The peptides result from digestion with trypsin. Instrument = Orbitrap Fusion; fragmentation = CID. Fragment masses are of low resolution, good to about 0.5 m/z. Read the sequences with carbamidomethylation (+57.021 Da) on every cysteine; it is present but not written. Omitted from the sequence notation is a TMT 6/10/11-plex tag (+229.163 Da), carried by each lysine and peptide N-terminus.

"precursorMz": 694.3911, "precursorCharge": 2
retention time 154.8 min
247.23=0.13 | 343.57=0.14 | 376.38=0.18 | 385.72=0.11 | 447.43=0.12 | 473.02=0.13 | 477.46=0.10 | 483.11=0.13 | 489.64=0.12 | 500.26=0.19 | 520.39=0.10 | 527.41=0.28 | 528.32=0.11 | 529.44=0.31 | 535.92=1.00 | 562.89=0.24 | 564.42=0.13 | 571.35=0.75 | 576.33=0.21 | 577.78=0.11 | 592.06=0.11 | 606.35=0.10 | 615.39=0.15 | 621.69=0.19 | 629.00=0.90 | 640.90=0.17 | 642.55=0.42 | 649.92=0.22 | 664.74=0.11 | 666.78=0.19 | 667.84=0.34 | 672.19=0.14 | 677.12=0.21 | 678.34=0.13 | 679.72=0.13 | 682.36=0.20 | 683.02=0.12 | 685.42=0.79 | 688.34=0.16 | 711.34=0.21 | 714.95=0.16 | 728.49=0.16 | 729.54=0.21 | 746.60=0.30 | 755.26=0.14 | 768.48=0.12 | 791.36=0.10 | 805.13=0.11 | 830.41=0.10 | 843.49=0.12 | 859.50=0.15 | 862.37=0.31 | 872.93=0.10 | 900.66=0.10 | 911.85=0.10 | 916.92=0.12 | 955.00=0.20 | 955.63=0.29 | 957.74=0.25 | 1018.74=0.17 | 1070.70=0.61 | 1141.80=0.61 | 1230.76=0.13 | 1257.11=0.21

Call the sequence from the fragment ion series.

The precursor's neutral mass is 1386.768 Da, given m/z 694.3911 and charge 2+.

y ions in order from the C-terminus, measured from water plus a proton (19.018):
y2 247.23: +228.21 = a gap that fits D + L/I, or E + V, or M + P, or N + N (order open)
y ion 746.60: +499.37 = a stretch of undetermined residues
y ion 859.50: +112.90 = L/I
Between the last y ion and the whole peptide (MH+): 528.27 = a gap that fits L/I + W, after taking off the terminal +229.16 (order open)

b series (read from the N-terminus; start 1.007, a proton):
b2 529.44: +528.43 = a gap that fits L/I + W, after taking off the terminal +229.16 (order open)
b3 642.55: +113.11 = L/I
b4 729.54: +86.99 = S
b5 843.49: +113.95 = N
b6 900.66: +57.17 = G
b7 957.74: +57.08 = G
b8 1070.70: +112.96 = L/I
b9 1141.80: +71.10 = A
Mass difference, last b ion to MH+ minus H2O: 227.96 = a gap that fits D + L/I, or E + V, or M + P, or N + N (order open)

Sequence with mass gaps: <gap 528.43>LSNGGLA<gap 228.21>. I and L are not distinguished.

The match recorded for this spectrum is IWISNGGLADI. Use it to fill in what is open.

- (tmt)-IW: calculated 528.326, observed 528.43
- DI: calculated 228.111, observed 228.21
The whole peptide comes to 1386.771 Da, against 1386.768 measured.

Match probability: 99%
Explained peaks: 247.23 [y2], 527.41 [y6-H2O], 528.32 [y6-H2O isotope], 529.44 [b2], 642.55 [b3], 685.42 [prec-H2O²⁺], 728.49 [y8-H2O], 729.54 [b4], 746.60 [y8], 843.49 [b5], 859.50 [y9], 900.66 [b6], 957.74 [b7], 1070.70 [b8], 1141.80 [b9]